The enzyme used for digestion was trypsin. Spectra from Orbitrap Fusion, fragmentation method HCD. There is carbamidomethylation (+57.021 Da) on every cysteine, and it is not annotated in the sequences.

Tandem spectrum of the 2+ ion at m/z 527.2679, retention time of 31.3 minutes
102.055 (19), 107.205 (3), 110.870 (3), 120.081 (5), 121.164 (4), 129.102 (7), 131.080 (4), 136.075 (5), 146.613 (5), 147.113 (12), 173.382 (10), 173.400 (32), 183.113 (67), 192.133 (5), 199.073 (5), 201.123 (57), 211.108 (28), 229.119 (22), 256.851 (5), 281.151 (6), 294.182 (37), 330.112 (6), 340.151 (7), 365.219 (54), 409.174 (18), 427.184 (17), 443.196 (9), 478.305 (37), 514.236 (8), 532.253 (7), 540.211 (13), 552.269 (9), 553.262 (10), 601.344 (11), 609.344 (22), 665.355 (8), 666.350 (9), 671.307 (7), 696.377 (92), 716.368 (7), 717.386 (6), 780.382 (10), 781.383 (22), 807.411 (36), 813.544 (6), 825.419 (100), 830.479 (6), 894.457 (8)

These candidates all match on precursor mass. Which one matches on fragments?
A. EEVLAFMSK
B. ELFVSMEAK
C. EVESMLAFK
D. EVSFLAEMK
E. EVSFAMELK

Choice C, EVESMLAFK. b and y ion matches: 2 for A, 1 for B, 8 for C, 3 for D and 3 for E.

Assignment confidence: 0.99
Annotated peaks:
y1+	147.113
y2+	294.182
y3+	365.219
y4+	478.305
y5+	609.344
y6+	696.377
y7+	825.419
b2+	229.119
y1-H2O+	129.102
y7-H2O+	807.411
b2-H2O+	211.108
b3-H2O+	340.151
b4-H2O+	427.184
b6-H2O+	671.307
a1+	102.055
a2+	201.123
imm(F)	120.081